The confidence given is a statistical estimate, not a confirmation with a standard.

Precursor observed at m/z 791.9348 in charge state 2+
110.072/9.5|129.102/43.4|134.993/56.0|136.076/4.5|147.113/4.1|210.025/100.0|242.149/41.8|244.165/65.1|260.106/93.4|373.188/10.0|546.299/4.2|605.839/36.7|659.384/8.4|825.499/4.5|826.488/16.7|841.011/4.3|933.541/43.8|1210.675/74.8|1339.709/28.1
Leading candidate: MQLPAELRAEVTPK
How sure: 0.90
Other possibilities: n/a
Elemental formula: C69H119N19O21S | Monoisotopic mass: 1581.8549 Da | Error: +0.1 ppm | Share of listed intensity explained: 61% | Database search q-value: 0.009 | Protein match: ATP-dependent protease ATPase subunit HslU (hslU, Q88D27) | Position in protein: 37-50 | Protein's organism: Pseudomonas putida | Order taken from the database: M1-Q2, P4-T12
Peak identities: 147.113 y1 +K, 244.165 y2 +P, 1210.675 y11, 605.839 y11++, 260.106 b2 +MQ, 373.188 b3 +L, 1339.709 b12, 129.102 y1-H2O, 242.149 internal QL

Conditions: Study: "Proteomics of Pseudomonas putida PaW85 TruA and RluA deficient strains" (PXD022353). The sample material stems from Pseudomonas putida KT2440. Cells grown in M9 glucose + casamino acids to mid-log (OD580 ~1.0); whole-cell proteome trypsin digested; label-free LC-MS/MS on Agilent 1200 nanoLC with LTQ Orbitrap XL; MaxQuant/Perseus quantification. Conditions of this sample: strain: PaW85 (KT2440 isogenic); material: whole cells; genotype: truA deletion; medium: M9 glucose + casamino acids; time: mid-log phase. The enzyme used for digestion was trypsin. MS used: LTQ Orbitrap XL.